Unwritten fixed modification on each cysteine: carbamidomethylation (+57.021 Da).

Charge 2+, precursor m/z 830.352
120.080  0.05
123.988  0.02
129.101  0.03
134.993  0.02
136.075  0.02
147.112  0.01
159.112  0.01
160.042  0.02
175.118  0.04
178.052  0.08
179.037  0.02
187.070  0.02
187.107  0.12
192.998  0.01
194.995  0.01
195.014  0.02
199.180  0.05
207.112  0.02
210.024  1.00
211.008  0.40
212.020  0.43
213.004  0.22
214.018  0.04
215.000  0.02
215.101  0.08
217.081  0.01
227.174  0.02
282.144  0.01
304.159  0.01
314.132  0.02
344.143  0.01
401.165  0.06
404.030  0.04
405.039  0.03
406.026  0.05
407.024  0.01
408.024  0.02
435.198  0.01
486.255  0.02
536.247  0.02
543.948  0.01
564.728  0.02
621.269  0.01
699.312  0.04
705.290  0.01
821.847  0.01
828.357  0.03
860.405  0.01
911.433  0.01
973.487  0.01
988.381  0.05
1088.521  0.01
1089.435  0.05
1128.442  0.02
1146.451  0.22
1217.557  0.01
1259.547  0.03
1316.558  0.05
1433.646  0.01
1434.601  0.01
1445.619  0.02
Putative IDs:
1. DVEGLGTCEYTMER	99%
Elemental formula: C67H106N18O27S2 | Theoretical neutral mass: 1658.6916 Da | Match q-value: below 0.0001 | Precursor neutral mass: 1658.689 Da
Marked peaks:
136.075 imm. Y
175.118 y1
187.107 a2
215.101 b2
304.159 y2
344.143 b3
401.165 b4
435.198 y3
536.247 y4
564.728 y9-H2O 2+
621.269 y10-H2O 2+
699.312 y5
821.847 precursor-NH3 2+
828.357 y6
988.381 y7
1089.435 y8
1128.442 y9-H2O
1146.451 y9
1259.547 y10
1316.558 y11
1445.619 y12

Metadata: Species: Arabidopsis thaliana. Digestion was done with trypsin.